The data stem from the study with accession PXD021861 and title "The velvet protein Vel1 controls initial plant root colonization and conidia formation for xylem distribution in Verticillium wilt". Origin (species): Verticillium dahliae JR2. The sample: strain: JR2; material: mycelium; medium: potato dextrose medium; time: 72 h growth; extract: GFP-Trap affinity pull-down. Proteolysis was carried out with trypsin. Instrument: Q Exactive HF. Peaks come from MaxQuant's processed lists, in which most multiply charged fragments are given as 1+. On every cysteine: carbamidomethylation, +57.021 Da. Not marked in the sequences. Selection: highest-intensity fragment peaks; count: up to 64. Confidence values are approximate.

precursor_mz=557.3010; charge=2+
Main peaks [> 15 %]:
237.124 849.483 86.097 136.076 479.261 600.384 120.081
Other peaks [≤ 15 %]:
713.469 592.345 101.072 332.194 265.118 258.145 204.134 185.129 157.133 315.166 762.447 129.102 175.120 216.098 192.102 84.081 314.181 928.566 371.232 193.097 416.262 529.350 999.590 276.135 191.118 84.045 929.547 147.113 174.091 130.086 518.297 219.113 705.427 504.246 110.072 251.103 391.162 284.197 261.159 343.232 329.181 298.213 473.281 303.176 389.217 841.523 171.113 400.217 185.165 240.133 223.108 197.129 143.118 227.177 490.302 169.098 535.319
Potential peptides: {"TYSGLLFQGK": "99%"}
PTMs: none | Formula: C52H80N12O15 | Calculated monoisotopic mass: 1112.5866 Da | Precursor mass error: +0.8 ppm | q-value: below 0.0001 | Measured neutral mass: 1112.587 Da
Assignments: 84.045: immonium Q-NH3, 84.081: immonium K-NH3, 86.097: immonium L/I, 101.072: immonium Q, 120.081: immonium F, 129.102: y1-H2O, 130.086: y1-NH3, 136.076: immonium Y, 143.118: int GL-CO, 147.113: y1, 171.113: int GL, 204.134: y2, 223.108: int YS-CO, 227.177: int LL, 237.124: a2, 240.133: int SGL-H2O, 251.103: int YS, 258.145: int SGL, 261.159: int LF, 265.118: b2, 276.135: int FQ, 284.197: int GLL, 314.181: y3-H2O, 315.166: y3-NH3, 332.194: y3, 371.232: int SGLL, 389.217: int LFQ, 391.162: b4-H2O, 479.261: y4, 504.246: b5-H2O, 592.345: y5, 705.427: y6, 762.447: y7, 849.483: y8